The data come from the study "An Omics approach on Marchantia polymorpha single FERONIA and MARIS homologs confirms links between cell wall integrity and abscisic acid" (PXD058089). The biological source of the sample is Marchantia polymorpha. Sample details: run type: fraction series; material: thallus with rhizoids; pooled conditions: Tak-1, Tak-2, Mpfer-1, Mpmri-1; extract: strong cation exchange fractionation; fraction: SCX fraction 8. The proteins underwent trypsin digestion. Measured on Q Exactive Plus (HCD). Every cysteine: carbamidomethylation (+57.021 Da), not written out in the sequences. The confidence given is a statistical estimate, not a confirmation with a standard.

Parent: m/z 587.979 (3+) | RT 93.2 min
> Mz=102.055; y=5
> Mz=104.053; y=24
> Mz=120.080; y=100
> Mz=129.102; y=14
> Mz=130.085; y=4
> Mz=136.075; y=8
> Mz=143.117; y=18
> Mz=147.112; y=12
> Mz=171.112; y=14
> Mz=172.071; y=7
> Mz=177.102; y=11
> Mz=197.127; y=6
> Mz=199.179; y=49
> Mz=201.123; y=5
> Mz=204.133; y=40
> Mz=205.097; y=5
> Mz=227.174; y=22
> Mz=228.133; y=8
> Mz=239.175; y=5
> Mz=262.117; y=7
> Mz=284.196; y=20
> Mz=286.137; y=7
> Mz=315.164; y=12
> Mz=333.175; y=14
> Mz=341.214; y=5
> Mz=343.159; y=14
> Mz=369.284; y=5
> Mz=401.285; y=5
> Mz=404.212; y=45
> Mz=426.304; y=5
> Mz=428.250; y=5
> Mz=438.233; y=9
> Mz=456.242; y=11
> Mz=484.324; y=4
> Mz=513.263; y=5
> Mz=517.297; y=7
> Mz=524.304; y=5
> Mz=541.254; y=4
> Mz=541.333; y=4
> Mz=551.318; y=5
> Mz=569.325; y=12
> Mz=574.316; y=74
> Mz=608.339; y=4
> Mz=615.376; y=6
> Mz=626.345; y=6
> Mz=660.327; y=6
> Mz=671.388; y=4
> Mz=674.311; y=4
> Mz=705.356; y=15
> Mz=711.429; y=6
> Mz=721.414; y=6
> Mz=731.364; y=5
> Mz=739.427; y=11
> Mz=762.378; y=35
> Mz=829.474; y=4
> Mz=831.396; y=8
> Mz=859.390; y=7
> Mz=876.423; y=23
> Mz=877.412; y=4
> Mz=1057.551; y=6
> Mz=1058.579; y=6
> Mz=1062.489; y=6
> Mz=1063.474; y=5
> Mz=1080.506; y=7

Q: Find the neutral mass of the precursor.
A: Take the m/z, subtract 1.00728, multiply what remains by 3, and you get 1760.915 Da.

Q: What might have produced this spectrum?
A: {"ILGLGDLGFNGMGIAEGK": "99%"}

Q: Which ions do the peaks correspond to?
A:
mz,ion
147.112,y1
204.133,y2
333.175,y3
404.212,y4
517.297,y5
574.316,y6
705.356,y7
762.378,y8
876.423,y9
1080.506,y11
227.174,b2
284.196,b3
569.325,b6
739.427,b8
1057.551,b11
129.102,y1-H2O
130.085,y1-NH3
315.164,y3-H2O
859.390,y9-NH3
1062.489,y11-H2O
1063.474,y11-NH3
674.311,y14-H2O++
551.318,b6-H2O
721.414,b8-H2O
199.179,a2
541.333,a6
143.117,internal LG-CO
171.112,internal LG
172.071,internal NG
177.102,internal GF-CO
205.097,internal GF
228.133,internal GLG
262.117,internal FN
286.137,internal LGD
341.214,internal LGLG
343.159,internal GLGD
102.055,imm E
104.053,imm M
120.080,imm F

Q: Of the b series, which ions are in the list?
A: b2, b3, b6, b8 and b11.

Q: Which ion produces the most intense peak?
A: The annotation at m/z 120.080 is imm F, which stands for the immonium ion of phenylalanine.